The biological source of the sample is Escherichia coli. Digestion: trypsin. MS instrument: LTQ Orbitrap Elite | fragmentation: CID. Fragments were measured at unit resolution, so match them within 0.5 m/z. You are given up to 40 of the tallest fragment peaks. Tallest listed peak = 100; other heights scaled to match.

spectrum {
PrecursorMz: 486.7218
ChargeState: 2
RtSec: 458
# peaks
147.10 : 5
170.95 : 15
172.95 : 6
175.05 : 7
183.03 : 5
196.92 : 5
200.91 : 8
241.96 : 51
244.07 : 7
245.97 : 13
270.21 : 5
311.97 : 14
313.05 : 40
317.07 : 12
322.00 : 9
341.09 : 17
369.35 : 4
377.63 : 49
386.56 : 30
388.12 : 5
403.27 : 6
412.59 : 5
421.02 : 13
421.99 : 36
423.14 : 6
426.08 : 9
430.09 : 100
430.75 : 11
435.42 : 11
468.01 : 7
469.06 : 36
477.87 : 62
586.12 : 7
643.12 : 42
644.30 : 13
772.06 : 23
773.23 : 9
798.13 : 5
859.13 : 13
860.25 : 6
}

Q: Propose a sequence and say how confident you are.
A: ISEGC(cam)NHR 99%

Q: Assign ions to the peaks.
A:
172.95  a(2)
175.05  y(1)
183.03  b(2)-H2O
200.91  b(2)
311.97  y(2) or b(3)-H2O
322.00  y(5)^2
377.63  y(6)-H2O^2
386.56  y(6)^2
421.02  y(7)-H2O^2
426.08  y(3)
430.09  y(7)^2
477.87  p-H2O^2
586.12  y(4)
643.12  y(5)
644.30  y(5) 13C
772.06  y(6)
773.23  y(6) 13C
798.13  b(7)
859.13  y(7)
860.25  y(7) 13C

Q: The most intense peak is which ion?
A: Ion: y(7)^2. m/z: 430.09. Corresponds to the last 7 residues (SEGCNHR), charge 2+.

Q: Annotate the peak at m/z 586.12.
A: m/z 586.12 is identified as y(4), representing the last 4 residues (CNHR), charge 1+.

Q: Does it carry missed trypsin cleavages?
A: Zero.

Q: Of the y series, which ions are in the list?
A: y1, y3, y4, y5, y6 and y7.